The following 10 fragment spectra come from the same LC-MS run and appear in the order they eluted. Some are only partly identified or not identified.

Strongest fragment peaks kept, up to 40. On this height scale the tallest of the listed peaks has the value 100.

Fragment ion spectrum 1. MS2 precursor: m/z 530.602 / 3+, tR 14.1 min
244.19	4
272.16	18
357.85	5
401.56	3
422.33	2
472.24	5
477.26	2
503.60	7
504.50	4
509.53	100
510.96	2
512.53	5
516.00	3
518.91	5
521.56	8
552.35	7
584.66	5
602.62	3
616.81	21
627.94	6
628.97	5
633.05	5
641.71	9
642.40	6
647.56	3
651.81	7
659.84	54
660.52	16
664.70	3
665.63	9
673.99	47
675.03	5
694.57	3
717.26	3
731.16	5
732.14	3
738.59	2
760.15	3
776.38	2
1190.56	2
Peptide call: RN(deam)GRVM(ox)VIC(cam)ENPK
Posterior probability: 0.99
Theoretical neutral mass: 1588.7814 Da
Bond coverage: 5 of 12
Protein match: Large ribosomal subunit protein bL36 (rpmJ, A0A2T5IP80)
Order not fixed by the main ion series: R1-N2, G3-I8, P12-K13
Interpreted peaks: b(2) at 272.16, b(8)^2 at 472.24, b(9)^2 at 552.35, b(10)^2 at 616.81, y(11)^2 at 659.84, b(11)-NH3^2 at 665.63, b(11)^2 at 673.99

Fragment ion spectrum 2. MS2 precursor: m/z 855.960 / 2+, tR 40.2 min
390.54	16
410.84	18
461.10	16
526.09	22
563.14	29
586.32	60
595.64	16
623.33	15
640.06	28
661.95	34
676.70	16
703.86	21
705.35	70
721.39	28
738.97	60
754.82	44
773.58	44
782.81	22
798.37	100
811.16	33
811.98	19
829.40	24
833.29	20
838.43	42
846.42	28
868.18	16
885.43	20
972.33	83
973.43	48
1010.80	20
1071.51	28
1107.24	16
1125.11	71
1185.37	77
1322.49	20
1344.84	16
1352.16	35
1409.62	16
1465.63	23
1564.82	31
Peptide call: N(deam)SVSHNVSALDLLNVK
Posterior probability: 0.99
Theoretical neutral mass: 1709.8948 Da
Bond coverage: 11 of 15
Protein match: Aldehyde-alcohol dehydrogenase (C8U37_1337, A0A2T5I843)
Order not fixed by the main ion series: A9-D11, L12-N14
Interpreted peaks: b(5) at 526.09, b(11)^2 at 563.14, y(5) at 586.32, b(6) at 640.06, y(12)^2 at 661.95, y(13)^2 at 705.35, b(7)-H2O at 721.39, b(7) at 738.97, y(14)^2 at 754.82, b(15)^2 at 782.81, y(15)^2 at 798.37, y(8) at 885.43, y(9) at 972.33, y(9) isotope at 973.43, y(10) at 1071.51, b(11)-H2O at 1107.24, y(11) at 1185.37, y(12) at 1322.49, y(13) at 1409.62, b(14) at 1465.63, b(15) at 1564.82

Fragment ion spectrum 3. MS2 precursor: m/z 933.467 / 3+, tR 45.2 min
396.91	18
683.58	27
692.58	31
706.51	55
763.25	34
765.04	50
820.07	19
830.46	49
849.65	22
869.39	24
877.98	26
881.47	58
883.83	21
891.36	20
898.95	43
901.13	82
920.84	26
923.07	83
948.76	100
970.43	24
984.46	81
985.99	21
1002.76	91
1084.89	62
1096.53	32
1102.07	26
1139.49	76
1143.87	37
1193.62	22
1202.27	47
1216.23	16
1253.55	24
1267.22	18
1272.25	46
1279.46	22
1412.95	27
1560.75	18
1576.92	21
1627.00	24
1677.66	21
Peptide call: VPNEATFAPEENIITGNVAFYGATSGK selected as M+1
Posterior probability: 0.90
Theoretical neutral mass: 2796.3606 Da
Bond coverage: 7 of 26
Protein match: Glutamate synthase (NADH) large subunit (C8U37_10539, A0A2T5IMV9)
Order not fixed by the main ion series: V1-A5, T6-I13, G16-V18, A19-F20, G22-K27
Interpreted peaks: y(7) at 683.58, b(14)^2 at 763.25, y(8) or b(8) at 830.46, b(18)^2 at 948.76, y(19)^2 or b(19)^2 at 984.46, b(21)^2 at 1139.49, y(22)^2 at 1143.87, b(13) at 1412.95, b(15) at 1627.00

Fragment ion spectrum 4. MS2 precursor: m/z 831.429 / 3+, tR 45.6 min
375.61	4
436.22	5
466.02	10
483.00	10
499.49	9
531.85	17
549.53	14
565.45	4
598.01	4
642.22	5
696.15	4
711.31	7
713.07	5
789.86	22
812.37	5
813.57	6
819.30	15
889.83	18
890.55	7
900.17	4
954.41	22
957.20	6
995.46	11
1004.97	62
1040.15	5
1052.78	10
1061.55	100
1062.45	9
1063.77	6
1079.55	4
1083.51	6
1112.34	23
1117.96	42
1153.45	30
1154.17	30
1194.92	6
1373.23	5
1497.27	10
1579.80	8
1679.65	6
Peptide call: GQAIITEVTGEVVSIDESASDRSK selected as M+1
Posterior probability: 0.90
Theoretical neutral mass: 2490.2449 Da
Bond coverage: 10 of 23
Protein match: DNA-directed RNA polymerase subunit beta' (rpoC, A0A2T5IJC0)
Order not fixed by the main ion series: G1-Q2, G10-V13, S14-E17, S18-K24
Interpreted peaks: y(7)^2 at 375.61, b(5) at 483.00, y(11)^2 at 598.01, y(15)^2 at 789.86, b(8) at 812.37, y(17)^2 at 889.83, y(18)^2 at 954.41, y(19)^2 at 1004.97, y(20)-H2O^2 at 1052.78, y(20)^2 at 1061.55, y(21)^2 at 1117.96, y(22)^2 at 1153.45, y(16) at 1679.65

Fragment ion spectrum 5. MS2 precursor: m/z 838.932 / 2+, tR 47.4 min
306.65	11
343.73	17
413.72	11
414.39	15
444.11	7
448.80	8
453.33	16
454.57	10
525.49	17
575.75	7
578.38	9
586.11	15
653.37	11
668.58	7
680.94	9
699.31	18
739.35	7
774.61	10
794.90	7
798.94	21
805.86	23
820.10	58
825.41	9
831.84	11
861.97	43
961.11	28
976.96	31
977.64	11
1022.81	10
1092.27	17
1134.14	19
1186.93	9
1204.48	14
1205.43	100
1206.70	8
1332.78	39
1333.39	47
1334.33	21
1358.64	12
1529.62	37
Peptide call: DELLDLYDDIQPVK selected as M+1
Posterior probability: 0.99
Theoretical neutral mass: 1674.8352 Da
Bond coverage: 4 of 13
Protein match: BREX system P-loop protein BrxC (C8U37_11465, A0A2T5IHR1)
Order not fixed by the main ion series: D1-D5, L6-D9, I10-Q11, P12-V13
Interpreted peaks: y(4)-H2O or b(4)-H2O at 453.33, b(5) at 586.11, y(6) or b(6) at 699.31, b(9) at 1092.27, y(10) or b(10) at 1205.43, b(11) at 1333.39, b(11) isotope at 1334.33, b(13) at 1529.62

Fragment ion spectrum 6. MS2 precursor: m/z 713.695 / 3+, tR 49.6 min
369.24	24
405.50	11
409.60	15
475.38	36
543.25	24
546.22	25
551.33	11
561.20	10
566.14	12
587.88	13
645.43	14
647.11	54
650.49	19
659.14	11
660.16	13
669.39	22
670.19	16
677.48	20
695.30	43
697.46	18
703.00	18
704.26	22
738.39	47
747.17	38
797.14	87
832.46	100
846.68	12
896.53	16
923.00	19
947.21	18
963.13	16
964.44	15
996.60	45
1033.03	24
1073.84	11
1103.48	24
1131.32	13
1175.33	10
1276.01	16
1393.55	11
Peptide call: M(diox)LADLAVTDAAAFTAVAEQAK
Posterior probability: 0.35
Interpreted peaks: y(4) at 475.38, y(5) at 546.22, y(6) at 645.43, b(6) or y(13)^2 at 647.11, y(14)^2 at 697.46, y(15)^2 at 747.17, b(16)^2 at 797.14, b(17)^2 at 832.46, y(18)^2 at 896.53, y(19)-H2O^2 at 923.00, y(9) at 964.44, b(20)^2 at 996.60, b(12) at 1175.33, y(14) at 1393.55

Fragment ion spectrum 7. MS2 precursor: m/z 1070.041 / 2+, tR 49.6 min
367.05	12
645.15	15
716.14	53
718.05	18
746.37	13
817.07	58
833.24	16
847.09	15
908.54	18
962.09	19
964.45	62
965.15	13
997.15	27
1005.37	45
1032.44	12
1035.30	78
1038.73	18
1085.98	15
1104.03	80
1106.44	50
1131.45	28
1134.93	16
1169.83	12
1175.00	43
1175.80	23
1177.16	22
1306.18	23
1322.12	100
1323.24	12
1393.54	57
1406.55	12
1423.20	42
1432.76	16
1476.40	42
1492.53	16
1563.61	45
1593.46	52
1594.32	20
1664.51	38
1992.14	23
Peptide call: M(diox)LADLAVTDAAAFTAVAEQAK
Posterior probability: 0.80
Interpreted peaks: y(6) at 645.15, y(7) at 716.14, a(7) at 718.05, y(8) at 817.07, b(8) at 847.09, b(9) at 962.09, y(9) at 964.45, y(10) at 1035.30, b(11) at 1104.03, y(11) at 1106.44, y(12) at 1177.16, y(14) at 1393.54, b(14) at 1423.20, b(15)-H2O at 1476.40, y(15) at 1492.53, y(16) at 1563.61, b(16) at 1593.46, b(16) isotope at 1594.32, b(17) at 1664.51

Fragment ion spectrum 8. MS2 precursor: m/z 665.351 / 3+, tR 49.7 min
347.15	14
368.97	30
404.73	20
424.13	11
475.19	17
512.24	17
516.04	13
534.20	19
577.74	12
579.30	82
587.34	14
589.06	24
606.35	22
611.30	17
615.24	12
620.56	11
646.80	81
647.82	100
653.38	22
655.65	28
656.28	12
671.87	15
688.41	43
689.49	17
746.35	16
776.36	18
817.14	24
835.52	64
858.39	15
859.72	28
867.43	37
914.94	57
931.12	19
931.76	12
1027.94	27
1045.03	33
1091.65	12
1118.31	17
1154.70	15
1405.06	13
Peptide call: TWNNLSTDIIFVNQSLK selected as M+1
Posterior probability: 0.99
Theoretical neutral mass: 1992.0316 Da
Bond coverage: 7 of 16
Protein match: Peptidoglycan hydrolase (C8U37_109147, A0A2T5IKN3)
Order not fixed by the main ion series: T1-N4, L5-T7, D8-I10, V12-N13, L16-K17
Interpreted peaks: y(3) at 347.15, y(4) at 475.19, b(4) at 516.04, b(10)^2 at 579.30, y(5) or y(10)^2 at 589.06, b(11)^2 at 653.38, y(6) at 688.41, y(6) isotope at 689.49, b(7) at 817.14, y(7) at 835.52, b(15)-H2O^2 at 858.39, b(15)^2 at 867.43, b(16)-H2O^2 at 914.94

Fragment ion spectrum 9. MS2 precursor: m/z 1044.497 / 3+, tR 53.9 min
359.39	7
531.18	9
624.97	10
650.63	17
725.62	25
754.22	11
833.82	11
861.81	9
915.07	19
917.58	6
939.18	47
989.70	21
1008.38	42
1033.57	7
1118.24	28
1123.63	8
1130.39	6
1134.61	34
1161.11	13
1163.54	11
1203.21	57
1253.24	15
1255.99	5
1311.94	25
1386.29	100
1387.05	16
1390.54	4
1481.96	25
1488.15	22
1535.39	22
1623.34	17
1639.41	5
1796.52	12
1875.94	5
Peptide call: IM(ox)PEEDMPYMPDGTPVDIMLNPLGVPSR selected as M+1
Posterior probability: 0.40
Lower-ranked matches: IMPEEDM(ox)PYMPDGTPVDIMLNPLGVPSR selected as M+1, 0.35; IMPEEDMPYM(ox)PDGTPVDIMLNPLGVPSR selected as M+1, 0.10
Protein match: DNA-directed RNA polymerase subunit beta (rpoB, A0A2T5IJE2)
Interpreted peaks under the best match: y(3) at 359.39, y(7) at 725.62, y(14)^2 at 754.22, y(16)^2 at 833.82, y(18)^2 at 939.18, y(21)^2 at 1134.61, b(21)^2 at 1203.21, b(10) at 1253.24, y(12) at 1311.94, b(25)^2 at 1386.29

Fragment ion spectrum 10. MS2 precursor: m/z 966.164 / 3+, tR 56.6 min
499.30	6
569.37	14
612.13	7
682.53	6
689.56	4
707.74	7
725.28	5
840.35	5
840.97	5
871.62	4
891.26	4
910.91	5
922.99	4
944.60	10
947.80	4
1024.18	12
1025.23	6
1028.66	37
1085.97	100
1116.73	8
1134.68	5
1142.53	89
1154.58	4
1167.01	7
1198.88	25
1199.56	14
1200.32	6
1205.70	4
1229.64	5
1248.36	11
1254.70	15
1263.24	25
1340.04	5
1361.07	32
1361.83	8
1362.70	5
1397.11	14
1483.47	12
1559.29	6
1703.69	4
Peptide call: LSGIQIIDPADYAELDEM(ox)VASFVARR selected as M+1
Posterior probability: 0.90
Theoretical neutral mass: 2894.4484 Da
Bond coverage: 7 of 25
Protein match: Phosphate acetyltransferase (C8U37_12332, A0A2T5IBR3)
Order not fixed by the main ion series: L1-I4, P9-A10, D11-R25
Interpreted peaks: b(5) at 499.30, b(7) at 725.28, b(8) at 840.35, y(16)^2 at 944.60, y(18)^2 at 1028.66, y(19)^2 at 1085.97, y(20)^2 at 1142.53, y(21)^2 at 1198.88, y(22)^2 at 1263.24, b(25)^2 at 1361.07

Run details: The sample material stems from Trichococcus patagoniensis. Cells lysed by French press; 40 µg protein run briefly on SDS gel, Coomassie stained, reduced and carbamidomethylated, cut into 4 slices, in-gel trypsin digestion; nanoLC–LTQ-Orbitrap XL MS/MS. The sample: strain: DSM 18806T; material: cells; treatment: growth at 30 °C; extract: French press lysate, in-gel tryptic digest; fraction: gel slice d. Digestion was done with trypsin. Which fragmentation method? CID. Fragment tolerance: 0.5 m/z.